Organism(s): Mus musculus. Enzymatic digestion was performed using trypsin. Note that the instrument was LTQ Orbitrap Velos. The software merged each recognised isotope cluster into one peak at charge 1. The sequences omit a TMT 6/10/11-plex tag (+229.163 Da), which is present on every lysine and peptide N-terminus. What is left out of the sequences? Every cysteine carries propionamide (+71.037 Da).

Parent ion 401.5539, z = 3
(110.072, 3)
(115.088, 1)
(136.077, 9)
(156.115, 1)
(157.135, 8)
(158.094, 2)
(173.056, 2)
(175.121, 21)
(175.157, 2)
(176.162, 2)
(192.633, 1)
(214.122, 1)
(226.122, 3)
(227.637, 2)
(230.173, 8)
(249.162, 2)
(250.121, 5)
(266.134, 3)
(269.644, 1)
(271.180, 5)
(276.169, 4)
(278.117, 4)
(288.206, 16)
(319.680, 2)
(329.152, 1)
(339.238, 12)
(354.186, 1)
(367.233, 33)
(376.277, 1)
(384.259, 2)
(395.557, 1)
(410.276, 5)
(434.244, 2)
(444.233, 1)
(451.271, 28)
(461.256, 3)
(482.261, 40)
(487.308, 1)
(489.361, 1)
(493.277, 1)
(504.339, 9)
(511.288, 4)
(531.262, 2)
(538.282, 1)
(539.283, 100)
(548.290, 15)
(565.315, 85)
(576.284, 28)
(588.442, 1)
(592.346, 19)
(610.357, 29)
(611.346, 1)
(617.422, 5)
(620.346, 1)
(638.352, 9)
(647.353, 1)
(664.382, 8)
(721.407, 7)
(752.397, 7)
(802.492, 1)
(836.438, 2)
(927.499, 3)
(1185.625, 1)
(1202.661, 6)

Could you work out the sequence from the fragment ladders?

For precursor m/z 401.5539 and charge 3+: neutral mass 1201.640 Da.

y-ion ladder, read starting at the C-terminus, from H2O plus a proton (19.018):
y1 175.121: +156.103 = R
y2 288.206: +113.085 = L/I
y3 451.271: +163.065 = Y
y4 565.315: +114.044 = N
y5 664.382: +99.067 = V
y6 721.407: +57.025 = G
y7 836.438: +115.031 = D
Going from the last y ion to the whole peptide (MH+): 366.21 = H with the terminal +229.16

Reading the b ions from the N-terminus, with a proton (1.007) as the start:
b1 367.233: +366.226 = H with the terminal +229.16
b2 482.261: +115.028 = D
b3 539.283: +57.022 = G
b4 638.352: +99.069 = V
b5 752.397: +114.045 = N
MH+ less water exceeds the last b ion by 432.24, corresponding to an unread stretch

Match = HDGVNYIR, mass (calc.) = 1201.641 Da. Caveat: nothing in these steps tells L from I.

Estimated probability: 0.99
Assignments: 110.072 is imm H; 136.077 is imm Y; 158.094 is y1-NH3; 173.056 is internal DG; 175.121 is y1; 214.122 is internal VN; 230.173 is cleaved tag; 250.121 is internal NY-CO; 271.180 is y2-NH3; 278.117 is internal NY; 288.206 is y2; 319.680 is b4^2+; 339.238 is a1; 367.233 is b1; 395.557 is prec-H2O^3+; 434.244 is y3-NH3; 451.271 is y3; 482.261 is b2; 511.288 is a3; 539.283 is b3; 548.290 is y4-NH3; 565.315 is y4; 610.357 is a4; 620.346 is b4-H2O; 638.352 is b4; 647.353 is y5-NH3; 664.382 is y5; 721.407 is y6; 752.397 is b5; 836.438 is y7; 1202.661 is prec